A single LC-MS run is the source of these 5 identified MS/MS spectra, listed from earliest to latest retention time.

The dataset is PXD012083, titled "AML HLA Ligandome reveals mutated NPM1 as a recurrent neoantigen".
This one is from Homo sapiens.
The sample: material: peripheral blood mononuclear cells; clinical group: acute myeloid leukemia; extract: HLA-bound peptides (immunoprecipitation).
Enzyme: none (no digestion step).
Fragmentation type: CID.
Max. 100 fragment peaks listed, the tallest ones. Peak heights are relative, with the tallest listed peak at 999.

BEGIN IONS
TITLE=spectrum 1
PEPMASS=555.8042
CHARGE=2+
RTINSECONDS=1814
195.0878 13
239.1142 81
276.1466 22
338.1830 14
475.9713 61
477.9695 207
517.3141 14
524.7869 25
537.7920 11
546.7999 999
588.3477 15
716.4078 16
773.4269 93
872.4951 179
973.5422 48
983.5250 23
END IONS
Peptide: HTVGGAAGVVSR 99%
Protein: Intermembrane lipid transfer protein VPS13C (VPS13C, Q709C8) | Residues the ladder does not order: G5-A6, G8-R12
Peak identities:
239.11 b2
338.18 b3
517.31 y5
546.80 precursor-H2O²⁺
588.35 y6
716.41 y8
773.43 y9
872.50 y10
973.54 y11

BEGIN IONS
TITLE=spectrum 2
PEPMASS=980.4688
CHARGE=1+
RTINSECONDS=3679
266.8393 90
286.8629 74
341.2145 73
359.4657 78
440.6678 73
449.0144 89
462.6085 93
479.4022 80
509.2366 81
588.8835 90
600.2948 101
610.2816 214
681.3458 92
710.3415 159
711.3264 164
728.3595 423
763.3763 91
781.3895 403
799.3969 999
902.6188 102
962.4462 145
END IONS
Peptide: VGDVTGAQAY 99%
Residues the ladder does not order: V1-V4, G6-A7
Peak identities:
509.24 y5
600.29 b7
610.28 y6
710.34 b8-H2O
711.33 b8-NH3
728.36 b8
781.39 b9-H2O
799.40 b9

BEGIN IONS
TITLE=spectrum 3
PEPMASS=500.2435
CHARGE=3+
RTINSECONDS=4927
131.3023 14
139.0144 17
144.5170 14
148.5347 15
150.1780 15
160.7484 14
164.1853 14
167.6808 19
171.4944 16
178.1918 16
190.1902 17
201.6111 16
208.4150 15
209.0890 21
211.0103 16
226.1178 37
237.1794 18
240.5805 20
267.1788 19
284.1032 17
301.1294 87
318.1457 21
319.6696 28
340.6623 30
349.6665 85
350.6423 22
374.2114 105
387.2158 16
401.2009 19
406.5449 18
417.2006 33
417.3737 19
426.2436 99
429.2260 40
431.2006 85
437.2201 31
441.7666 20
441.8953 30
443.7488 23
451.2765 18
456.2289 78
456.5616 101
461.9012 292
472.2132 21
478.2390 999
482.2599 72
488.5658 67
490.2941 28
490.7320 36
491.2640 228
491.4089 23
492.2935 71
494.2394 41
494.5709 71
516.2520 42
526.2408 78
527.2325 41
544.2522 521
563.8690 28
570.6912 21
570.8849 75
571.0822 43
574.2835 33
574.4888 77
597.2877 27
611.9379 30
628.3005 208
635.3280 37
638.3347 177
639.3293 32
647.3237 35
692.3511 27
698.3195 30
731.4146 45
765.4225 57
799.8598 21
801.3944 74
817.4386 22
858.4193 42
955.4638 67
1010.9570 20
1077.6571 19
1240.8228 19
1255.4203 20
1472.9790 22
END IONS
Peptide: DKYHPGYFGKVGM 99%
Protein: Large ribosomal subunit protein uL15 (RPL27A, P46776) | Residues the ladder does not order: Y3-H4, G9-K10, V11-M13
Peak identities:
226.12 b2-H2O
301.13 int. YH
318.15 int. PGY
319.67 y6²⁺
340.66 b6-H2O²⁺
349.67 b6²⁺
401.20 y7²⁺
429.23 int. KYH
431.20 b7²⁺
461.90 y12³⁺
478.24 y9²⁺
491.26 y5
494.24 precursor-H2O³⁺
494.57 precursor-NH3³⁺
526.24 b4-H2O
527.23 b4-NH3
544.25 b4
597.29 b10²⁺
628.30 y11²⁺
638.33 y6
692.35 y12²⁺
698.32 b6
801.39 y7
858.42 y8
955.46 y9

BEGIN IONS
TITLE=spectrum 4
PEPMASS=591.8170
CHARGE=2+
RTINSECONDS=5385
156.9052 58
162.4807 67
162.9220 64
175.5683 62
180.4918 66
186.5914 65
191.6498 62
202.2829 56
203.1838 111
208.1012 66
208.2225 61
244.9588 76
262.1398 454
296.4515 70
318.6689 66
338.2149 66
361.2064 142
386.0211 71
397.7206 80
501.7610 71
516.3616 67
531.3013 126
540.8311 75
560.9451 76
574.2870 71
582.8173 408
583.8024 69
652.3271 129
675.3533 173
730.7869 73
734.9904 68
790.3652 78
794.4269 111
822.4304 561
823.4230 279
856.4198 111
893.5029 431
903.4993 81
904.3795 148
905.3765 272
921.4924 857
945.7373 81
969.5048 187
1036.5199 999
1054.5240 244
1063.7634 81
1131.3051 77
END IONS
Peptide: GRIGFGSFVDK 99%
Protein: Integrin beta-2 (ITGB2, P05107) | Residues the ladder does not order: G1-R2, G4-F5, G6-S7
Peak identities:
262.14 y2
361.21 y3
531.30 b5
582.82 precursor-H2O²⁺
652.33 y6
675.35 b7
794.43 a8
822.43 b8
856.42 y8
893.50 a9
921.49 b9
969.50 y9
1036.52 b10

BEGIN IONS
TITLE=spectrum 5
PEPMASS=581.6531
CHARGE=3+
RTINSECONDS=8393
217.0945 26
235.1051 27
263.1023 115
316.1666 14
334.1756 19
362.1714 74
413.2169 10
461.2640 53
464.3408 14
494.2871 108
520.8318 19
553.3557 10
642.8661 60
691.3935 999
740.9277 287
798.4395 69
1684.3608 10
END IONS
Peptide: FDVPDGILDFHKVKL 90%
Protein: Transmembrane and coiled-coil domain protein 3 (TMCC3, Q9ULS5) | Residues the ladder does not order: D5-L15
Peak identities:
235.11 a2
263.10 b2
334.18 a3
362.17 b3
461.26 y12³⁺
494.29 y13³⁺
642.87 y11²⁺
691.39 y12²⁺
740.93 y13²⁺
798.44 y14²⁺